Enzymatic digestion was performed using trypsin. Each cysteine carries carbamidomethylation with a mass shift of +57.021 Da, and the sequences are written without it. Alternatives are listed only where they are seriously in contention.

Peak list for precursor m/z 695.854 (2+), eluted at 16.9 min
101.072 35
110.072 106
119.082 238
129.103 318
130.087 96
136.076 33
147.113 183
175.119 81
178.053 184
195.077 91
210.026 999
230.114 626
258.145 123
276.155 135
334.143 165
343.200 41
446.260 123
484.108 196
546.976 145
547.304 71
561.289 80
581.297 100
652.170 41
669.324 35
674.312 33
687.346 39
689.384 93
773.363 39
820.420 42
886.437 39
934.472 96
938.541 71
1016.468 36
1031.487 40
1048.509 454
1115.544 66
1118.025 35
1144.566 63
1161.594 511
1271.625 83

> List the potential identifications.
TQINNMKDAVEK
Confidence: confident, 99%

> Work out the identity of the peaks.
230.114 (b2+); 1161.594 (y10+); 1048.509 (y9+); 129.103 (y1-H2O+); 147.113 (y1+); 276.155 (y2+); 446.260 (y4+); 258.145 (y2-H2O+); 581.297 (y10++); 934.472 (y8+); 130.087 (y1-NH3+); 689.384 (y6+); 561.289 (y5+); 1115.544 (b10+); 1144.566 (y10-NH3+); 820.420 (y7+); 343.200 (b3+); 1031.487 (y9-NH3+); 687.346 (prec-NH3++); 101.072 (imm. Q)